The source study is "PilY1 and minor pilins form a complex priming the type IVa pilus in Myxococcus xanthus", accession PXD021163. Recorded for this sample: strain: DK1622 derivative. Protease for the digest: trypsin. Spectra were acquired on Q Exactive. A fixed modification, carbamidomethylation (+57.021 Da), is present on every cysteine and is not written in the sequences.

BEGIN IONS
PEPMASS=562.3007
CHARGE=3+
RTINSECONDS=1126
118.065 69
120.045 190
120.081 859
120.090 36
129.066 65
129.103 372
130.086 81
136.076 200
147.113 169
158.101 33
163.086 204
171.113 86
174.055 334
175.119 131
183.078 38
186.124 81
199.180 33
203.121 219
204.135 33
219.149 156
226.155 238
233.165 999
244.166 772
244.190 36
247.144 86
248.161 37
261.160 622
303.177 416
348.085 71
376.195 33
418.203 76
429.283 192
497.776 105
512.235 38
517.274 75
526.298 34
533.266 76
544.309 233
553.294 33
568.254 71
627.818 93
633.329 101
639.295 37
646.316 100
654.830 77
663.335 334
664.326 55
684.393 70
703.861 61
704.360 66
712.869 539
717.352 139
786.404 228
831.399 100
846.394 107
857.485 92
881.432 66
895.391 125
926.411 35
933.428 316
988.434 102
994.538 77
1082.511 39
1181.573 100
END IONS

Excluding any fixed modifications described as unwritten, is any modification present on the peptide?
No.

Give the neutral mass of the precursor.
It comes to 1683.880 Da, via (m/z − 1.00728) × 3.

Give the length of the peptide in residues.
Residues: 15.

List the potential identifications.
IFVAMEHANKDGKPK - 0.99

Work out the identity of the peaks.
120.08 [imm F]; 129.10 [y(1)-H2O]; 130.09 [y(1)-NH3]; 147.11 [y(1)]; 171.11 [internal-VA]; 186.12 [internal-GK]; 219.15 [internal-FV-CO]; 226.16 [y(2)-H2O]; 233.17 [a(2)]; 244.17 [y(2)]; 247.14 [internal-FV]; 261.16 [b(2)]; 429.28 [y(4)]; 497.78 [y(9)²⁺]; 526.30 [y(5)-H2O]; 544.31 [y(5)]; 553.29 [y(10)-H2O²⁺]; 627.82 [y(11)²⁺]; 663.34 [y(12)²⁺]; 703.86 [y(13)-H2O²⁺]; 704.36 [y(13)-NH3²⁺]; 712.87 [y(13)²⁺]; 786.40 [y(14)²⁺]; 857.49 [y(8)]; 881.43 [b(8)-H2O]; 994.54 [y(9)]

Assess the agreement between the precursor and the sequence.
The error is +2.1 ppm, given a calculated m/z of 562.2995.